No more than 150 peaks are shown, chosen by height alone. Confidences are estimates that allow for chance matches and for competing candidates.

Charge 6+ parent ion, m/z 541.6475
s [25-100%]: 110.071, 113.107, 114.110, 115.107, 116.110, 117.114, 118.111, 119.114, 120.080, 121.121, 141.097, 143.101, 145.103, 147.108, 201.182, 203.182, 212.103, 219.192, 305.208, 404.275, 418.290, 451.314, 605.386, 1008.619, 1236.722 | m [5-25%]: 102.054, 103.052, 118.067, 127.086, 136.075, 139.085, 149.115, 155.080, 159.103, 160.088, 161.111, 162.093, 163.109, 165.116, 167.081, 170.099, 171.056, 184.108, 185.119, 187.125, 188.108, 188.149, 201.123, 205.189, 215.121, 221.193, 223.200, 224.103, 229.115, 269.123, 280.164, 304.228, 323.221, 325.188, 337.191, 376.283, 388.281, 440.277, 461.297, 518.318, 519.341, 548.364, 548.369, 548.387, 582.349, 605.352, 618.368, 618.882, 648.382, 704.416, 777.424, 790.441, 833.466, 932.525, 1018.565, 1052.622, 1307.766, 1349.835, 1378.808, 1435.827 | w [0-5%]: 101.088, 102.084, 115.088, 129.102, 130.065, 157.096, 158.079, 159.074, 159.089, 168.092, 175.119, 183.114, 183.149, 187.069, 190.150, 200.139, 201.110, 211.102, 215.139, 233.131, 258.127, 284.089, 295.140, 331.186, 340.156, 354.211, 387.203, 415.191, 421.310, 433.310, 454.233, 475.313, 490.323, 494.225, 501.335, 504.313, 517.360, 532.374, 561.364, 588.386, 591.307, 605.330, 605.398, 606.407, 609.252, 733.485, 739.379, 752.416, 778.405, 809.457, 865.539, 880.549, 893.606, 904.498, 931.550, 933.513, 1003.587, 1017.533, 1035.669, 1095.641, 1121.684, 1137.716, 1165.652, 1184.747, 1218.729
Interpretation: (+304.21)-VK(+304.21)GDLDAAGPNLEGDFK(+304.21)GPK(+304.21)
How sure: very high
PTMs: an iTRAQ 8-plex tag on the N-terminus, an iTRAQ 8-plex tag on K2, an iTRAQ 8-plex tag on K17 and an iTRAQ 8-plex tag on K20
Precursor mass error: -3.8 ppm
Explained intensity: 46%
Backbone bonds with an ion: 13 of 19
Source protein: AHNAK nucleoprotein (Ahnak, E9Q616)
Residues: 3157-3176
Taxon: Mus musculus
Assignments:
117.114 → tag reporter
305.208 → tag ion
121.121 → tag reporter
113.107 → tag reporter
119.114 → tag reporter
451.314 → y1
118.111 → tag reporter
116.110 → tag reporter
115.107 → tag reporter
1236.722 → b6
114.110 → tag reporter
404.275 → b1
1008.619 → b4
605.386 → y3
1307.766 → b7
618.882 → b6²⁺
1378.808 → b8
1435.827 → b9
269.123 → int. GPN
548.369 → y2
605.352 → int. K(+304.21)GD
519.341 → y4²⁺
102.054 → Imm-E
376.283 → a1
1184.747 → y5
752.416 → int. GDFK(+304.21)
893.606 → b3
561.364 → b5²⁺
340.156 → int. AGPN
1121.684 → b5
1218.729 → b6-H2O

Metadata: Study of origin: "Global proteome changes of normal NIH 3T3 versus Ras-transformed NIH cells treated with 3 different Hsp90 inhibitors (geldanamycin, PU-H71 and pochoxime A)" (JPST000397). Species of origin: Mus musculus. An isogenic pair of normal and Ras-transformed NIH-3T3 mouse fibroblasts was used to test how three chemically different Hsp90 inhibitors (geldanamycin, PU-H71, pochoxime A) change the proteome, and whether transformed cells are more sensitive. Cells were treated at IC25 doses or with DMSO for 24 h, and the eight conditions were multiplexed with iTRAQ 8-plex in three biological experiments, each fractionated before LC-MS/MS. Experimental condition: material: cultured fibroblast cells; time: 24 h treatment; medium: DMEM with 10% fetal bovine serum; mixed in run: normal NIH-3T3 and Ras-transformed NIH-3T3 cells treated with vehicle (DMSO), geldanamycin, PU-H71 or pochoxime A. The proteins underwent trypsin digestion. Instrument of acquisition: TripleTOF 5600.